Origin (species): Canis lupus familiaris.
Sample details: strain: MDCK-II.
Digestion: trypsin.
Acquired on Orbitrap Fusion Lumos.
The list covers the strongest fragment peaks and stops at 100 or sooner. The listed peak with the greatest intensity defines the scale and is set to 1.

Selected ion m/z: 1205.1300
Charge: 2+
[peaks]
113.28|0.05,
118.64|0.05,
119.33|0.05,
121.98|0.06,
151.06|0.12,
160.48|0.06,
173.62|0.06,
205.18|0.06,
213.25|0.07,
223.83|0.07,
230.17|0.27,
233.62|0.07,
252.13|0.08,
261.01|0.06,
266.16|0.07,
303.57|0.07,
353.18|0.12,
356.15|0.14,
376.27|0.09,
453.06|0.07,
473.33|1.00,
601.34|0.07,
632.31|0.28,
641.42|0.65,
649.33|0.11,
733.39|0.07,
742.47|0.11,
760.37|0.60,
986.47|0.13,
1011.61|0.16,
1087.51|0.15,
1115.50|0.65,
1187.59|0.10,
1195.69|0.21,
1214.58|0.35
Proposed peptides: {"(tmt)-EGSEQPEEVPSPATTPAPK(tmt)": "99%"}
Chemical formula: C99[13C]8H171N23[15N]2O37
Intensity explained: 78%
Bond coverage: 10 of 18
Protein match: Proline rich coiled-coil 2A (PRRC2A, A0A8C0MFG3)
Location: 597-615
Taxon: Canis lupus
Order taken from the database: E1-E4, P6-E7, P10-S11, P12-T14, P16-A17
Peak labels: 376.27 -> y1, 473.33 -> y2, 641.42 -> y4, 742.47 -> y5, 1011.61 -> y8, 1195.69 -> y10, 632.31 -> b4, 760.37 -> b5, 986.47 -> b7, 1115.50 -> b8, 1214.58 -> b9, 1087.51 -> a8, 353.18 -> PSPA internal, 356.15 -> PEE internal, 230.17 -> cleaved tag